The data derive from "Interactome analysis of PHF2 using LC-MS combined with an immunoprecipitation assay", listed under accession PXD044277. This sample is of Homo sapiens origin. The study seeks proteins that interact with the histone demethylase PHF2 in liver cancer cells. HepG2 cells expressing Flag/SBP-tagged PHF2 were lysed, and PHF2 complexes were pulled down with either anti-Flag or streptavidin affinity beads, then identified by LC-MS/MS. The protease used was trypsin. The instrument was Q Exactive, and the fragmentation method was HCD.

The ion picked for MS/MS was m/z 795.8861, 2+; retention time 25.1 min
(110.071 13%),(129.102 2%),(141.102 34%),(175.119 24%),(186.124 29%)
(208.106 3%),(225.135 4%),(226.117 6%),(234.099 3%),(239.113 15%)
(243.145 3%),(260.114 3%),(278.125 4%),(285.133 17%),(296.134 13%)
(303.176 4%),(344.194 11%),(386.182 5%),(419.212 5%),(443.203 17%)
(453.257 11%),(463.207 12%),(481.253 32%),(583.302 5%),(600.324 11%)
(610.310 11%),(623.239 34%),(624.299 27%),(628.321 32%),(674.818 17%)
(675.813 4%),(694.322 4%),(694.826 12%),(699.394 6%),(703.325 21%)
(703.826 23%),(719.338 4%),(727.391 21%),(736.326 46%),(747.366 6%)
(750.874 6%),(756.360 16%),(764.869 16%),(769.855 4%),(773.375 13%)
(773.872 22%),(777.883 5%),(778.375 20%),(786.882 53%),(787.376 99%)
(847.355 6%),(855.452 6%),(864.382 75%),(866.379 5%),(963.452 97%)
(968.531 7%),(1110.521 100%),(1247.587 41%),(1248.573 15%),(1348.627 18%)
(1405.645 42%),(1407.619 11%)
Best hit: (+57.02)-KGTHFVQLC(+57.02)C(+57.02)QR, likely, 75%; alternatively K(+57.02)GTHFVQLC(+57.02)C(+57.02)QR, long shot, 15%
Localization is not certain.
Species: Homo sapiens | Observed mass: 1589.758 Da
Assigned peaks (top candidate):
| m/z | ion |
|---|---|
| 1110.521 | y8 |
| 787.376 | precursor-NH3²⁺ |
| 963.452 | y7 |
| 864.382 | y6 |
| 786.882 | precursor-H2O²⁺ |
| 736.326 | y5 |
| 1405.645 | y11 |
| 1247.587 | y9 |
| 623.239 | y4 |
| 481.253 | b4 |
| 628.321 | b5 |
| 186.124 | b1 |
| 624.299 | y9²⁺ |
| 175.119 | y1 |
| 703.826 | y11²⁺+i |
| 727.391 | b6 |
| 703.325 | y11²⁺ |
| 1348.627 | y10 |
| 285.133 | internal HF |
| 674.818 | y10²⁺ |
| 443.203 | internal GTHF |
| 239.113 | internal TH |
| 110.071 | Imm-H |
| 296.134 | internal GTH |
| 463.207 | y3 |
| 344.194 | b3 |
| 453.257 | a4 |
| 600.324 | a5 |
| 610.310 | b5-H2O |
| 968.531 | b8 |
| 226.117 | b2-NH3 |
| 855.452 | b7 |
| 847.355 | y6-NH3 |
| 699.394 | a6 |
| 386.182 | internal THF |
| 694.322 | y11-H2O²⁺ |
| 303.176 | y2 |
| 225.135 | b2-H2O |
| 278.125 | internal GTH-H2O |
| 243.145 | b2 |